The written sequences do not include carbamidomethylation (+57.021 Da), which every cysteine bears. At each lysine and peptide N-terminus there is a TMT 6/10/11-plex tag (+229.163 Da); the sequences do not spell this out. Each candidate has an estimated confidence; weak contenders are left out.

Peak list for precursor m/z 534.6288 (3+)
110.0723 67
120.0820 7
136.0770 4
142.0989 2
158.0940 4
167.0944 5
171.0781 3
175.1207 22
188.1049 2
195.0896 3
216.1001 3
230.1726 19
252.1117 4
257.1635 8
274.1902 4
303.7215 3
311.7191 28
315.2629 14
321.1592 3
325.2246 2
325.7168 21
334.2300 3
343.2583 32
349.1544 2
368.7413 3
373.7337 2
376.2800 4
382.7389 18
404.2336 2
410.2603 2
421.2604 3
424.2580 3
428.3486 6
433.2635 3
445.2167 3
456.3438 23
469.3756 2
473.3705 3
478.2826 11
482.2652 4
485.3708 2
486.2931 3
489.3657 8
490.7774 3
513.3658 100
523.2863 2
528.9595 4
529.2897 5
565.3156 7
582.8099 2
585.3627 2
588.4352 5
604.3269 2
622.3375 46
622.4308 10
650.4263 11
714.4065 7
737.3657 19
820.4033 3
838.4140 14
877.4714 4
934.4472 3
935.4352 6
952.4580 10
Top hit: LIGHNTDGSGFVR
Assignment confidence: 99%
Mods: only the fixed ones | Elemental formula: C67[13C]4H113N20[15N]O21 | Theoretical neutral mass: 1600.8524 Da | Error: +7.6 ppm | Bond coverage: 12 of 12 | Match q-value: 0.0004 | Source protein: Shikimate dehydrogenase (NADP(+)) (aroE, Q24UV9) | Protein's organism: Desulfitobacterium hafniense | Precursor neutral mass: 1600.865 Da | Order not fixed by the main ion series: none
Identified fragments: y1 175.1207, y2 274.1902, y3 421.2604, y4 478.2826, y5 565.3156, y6 622.3375, y7 737.3657, y8 838.4140, y9 952.4580, b1 343.2583, b2 456.3438, b3 513.3658, b4 650.4263, b4++ 325.7168, b5++ 382.7389, b6++ 433.2635, b7++ 490.7774, y1-NH3 158.0940, y2-NH3 257.1635, y3-NH3 404.2336, y6-H2O 604.3269, y8-H2O 820.4033, y9-H2O 934.4472, y9-NH3 935.4352, b5-H2O++ 373.7337, b6-H2O++ 424.2580, b7-NH3++ 482.2652, a1 315.2629, a2 428.3486, a3 485.3708, a4 622.4308, p-NH3+++ 528.9595, internal-GH-CO 167.0944, internal-NT-CO 188.1049, internal-GH 195.0896, internal-NT 216.1001, internal-HN 252.1117, internal-GSGF 349.1544, H immonium 110.0723, F immonium 120.0820, cleaved tag 230.1726, p-NH3+++ 13C 529.2897
Probably mixed in: QAGVEYHVLK (3+, m/z 534.66): y1 376.2800, b3 486.2931, y2 489.3657, b4 585.3627, y3 588.4352, b5 714.4065, b6 877.4714

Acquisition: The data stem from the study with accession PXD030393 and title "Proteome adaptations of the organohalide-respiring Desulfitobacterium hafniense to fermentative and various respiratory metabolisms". The analysed material came from Desulfitobacterium hafniense DCB-2. Conditions of this sample: strain: DCB-2; material: cells; extract: OFF-Gel peptide fraction; fraction: 09. The proteins were cleaved with trypsin. Spectra were acquired by HCD fragmentation; the instrument was Orbitrap Fusion Lumos.